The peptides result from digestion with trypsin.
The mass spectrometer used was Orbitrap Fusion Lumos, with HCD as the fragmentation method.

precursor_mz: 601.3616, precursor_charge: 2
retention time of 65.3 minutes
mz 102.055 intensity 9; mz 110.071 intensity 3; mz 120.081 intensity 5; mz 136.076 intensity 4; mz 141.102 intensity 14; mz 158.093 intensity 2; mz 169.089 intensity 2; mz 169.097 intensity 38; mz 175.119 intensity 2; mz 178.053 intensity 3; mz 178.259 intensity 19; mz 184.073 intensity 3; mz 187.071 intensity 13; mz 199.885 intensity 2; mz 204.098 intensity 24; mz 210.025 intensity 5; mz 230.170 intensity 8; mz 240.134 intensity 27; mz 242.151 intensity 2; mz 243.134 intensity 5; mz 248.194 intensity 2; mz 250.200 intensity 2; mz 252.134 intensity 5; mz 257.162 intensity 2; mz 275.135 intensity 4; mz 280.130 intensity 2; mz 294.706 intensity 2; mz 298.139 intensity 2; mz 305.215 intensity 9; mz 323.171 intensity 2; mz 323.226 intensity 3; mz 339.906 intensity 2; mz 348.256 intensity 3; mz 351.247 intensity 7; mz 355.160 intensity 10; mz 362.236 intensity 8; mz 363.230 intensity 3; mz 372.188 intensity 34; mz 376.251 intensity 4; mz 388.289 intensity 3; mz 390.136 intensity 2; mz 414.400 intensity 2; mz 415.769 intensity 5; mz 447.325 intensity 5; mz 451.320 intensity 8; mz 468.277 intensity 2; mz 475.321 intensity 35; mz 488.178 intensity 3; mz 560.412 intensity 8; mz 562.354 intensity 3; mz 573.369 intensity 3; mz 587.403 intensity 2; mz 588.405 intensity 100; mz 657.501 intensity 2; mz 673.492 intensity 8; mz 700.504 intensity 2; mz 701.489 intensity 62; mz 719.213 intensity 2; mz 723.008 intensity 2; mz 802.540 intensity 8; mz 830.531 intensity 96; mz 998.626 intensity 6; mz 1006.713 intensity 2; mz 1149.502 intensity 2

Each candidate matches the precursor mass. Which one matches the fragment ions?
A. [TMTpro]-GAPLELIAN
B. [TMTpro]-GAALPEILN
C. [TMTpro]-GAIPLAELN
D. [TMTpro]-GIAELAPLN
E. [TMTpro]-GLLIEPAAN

Answer: E
b and y ions matched: 3 for A, 1 for B, 1 for C, 2 for D and 9 for E.

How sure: 99%
Peak assignments:
* 102.055 = imm(E)
* 141.102 = internal PA-CO
* 169.097 = internal PA
* 187.071 = y_2-NH3+
* 204.098 = y_2+
* 240.134 = internal PAA
* 243.134 = internal IE
* 275.135 = y_3+
* 280.130 = internal EPA-H2O
* 298.139 = internal EPA
* 305.215 = tag ion
* 355.160 = y_4-NH3+
* 362.236 = b_1+
* 372.188 = y_4+
* 447.325 = a_2+
* 475.321 = b_2+
* 560.412 = a_3+
* 588.405 = b_3+
* 673.492 = a_4+
* 701.489 = b_4+
* 802.540 = a_5+
* 830.531 = b_5+
* 998.626 = b_7+